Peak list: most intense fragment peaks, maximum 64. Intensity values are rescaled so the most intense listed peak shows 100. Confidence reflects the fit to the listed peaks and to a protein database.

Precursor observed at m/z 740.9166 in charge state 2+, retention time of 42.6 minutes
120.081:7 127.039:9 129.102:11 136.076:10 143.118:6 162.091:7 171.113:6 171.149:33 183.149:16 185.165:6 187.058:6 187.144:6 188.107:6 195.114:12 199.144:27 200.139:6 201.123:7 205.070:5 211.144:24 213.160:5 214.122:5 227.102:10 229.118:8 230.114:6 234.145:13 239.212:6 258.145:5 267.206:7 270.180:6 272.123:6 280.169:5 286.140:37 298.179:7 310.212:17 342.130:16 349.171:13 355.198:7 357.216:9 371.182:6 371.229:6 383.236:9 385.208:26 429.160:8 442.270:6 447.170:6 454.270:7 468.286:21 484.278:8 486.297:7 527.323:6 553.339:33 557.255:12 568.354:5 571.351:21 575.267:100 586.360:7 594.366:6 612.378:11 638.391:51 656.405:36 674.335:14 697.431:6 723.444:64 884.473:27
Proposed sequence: VVIDGLPIVPEDSK
Chance of being right: 99%
Not ruled out: none in contention
Mods: none; Precursor error: +0.1 ppm; Backbone bonds with an ion: 7 of 13; Observed mass: 1479.819 Da; Termini: one end was not made by the enzyme
Interpreted peaks: 234.145 = y2, 349.171 = y3, 575.267 = y5, 674.335 = y6, 884.473 = y8, 199.144 = b2, 484.278 = b5, 129.102 = y1-H2O, 557.255 = y5-H2O, 385.208 = y7-H2O++, 171.149 = a2, 286.140 = IDG internal, 310.212 = PIV internal, 342.130 = PED internal, 429.160 = PEDS internal

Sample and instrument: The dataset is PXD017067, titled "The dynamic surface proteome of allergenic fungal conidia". Enzyme used for proteolysis: trypsin. Acquisition instrument: Q Exactive.